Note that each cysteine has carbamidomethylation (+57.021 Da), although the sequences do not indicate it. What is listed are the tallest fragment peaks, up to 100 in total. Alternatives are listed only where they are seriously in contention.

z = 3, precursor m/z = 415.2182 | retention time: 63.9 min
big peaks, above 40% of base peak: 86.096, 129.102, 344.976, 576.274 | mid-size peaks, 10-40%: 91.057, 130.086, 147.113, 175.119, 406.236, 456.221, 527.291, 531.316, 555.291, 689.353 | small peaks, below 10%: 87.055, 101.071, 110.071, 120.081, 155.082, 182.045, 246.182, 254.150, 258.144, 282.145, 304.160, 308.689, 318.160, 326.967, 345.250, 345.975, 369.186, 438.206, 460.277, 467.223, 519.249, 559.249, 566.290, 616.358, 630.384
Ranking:
* RPDSVLGNTER, near certain
Chemical formula: C50H86N18O19
Error: +0.9 ppm
Explained intensity: 46%
Source protein: Prolyl 4-hydroxylase subunit alpha-1 (dpy-18, Q10576)
Position in protein: 272-282
Species: Caenorhabditis elegans
Observed mass: 1242.633 Da
Order taken from the database: R1-D3, N8-T9
Peak identities: 175.12 y1 | 304.16 y2 | 519.25 y4 | 576.27 y5 | 689.35 y6 | 369.19 b3 | 456.22 b4 | 555.29 b5 | 559.25 y5-NH3 | 438.21 b4-H2O | 527.29 a5 | 86.10 imm. L/I | 87.06 imm. N

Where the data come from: Sample: Caenorhabditis elegans. Sample conditions: material: whole animals, neuronal proteins labelled by TurboID; genotype: pkc-1(nj3) loss of function; pan-neuronal TurboID; time: young adult; extract: streptavidin-enriched proteins, total peptides. The proteins underwent trypsin digestion. Instrument: Q Exactive HF (fragmentation by HCD).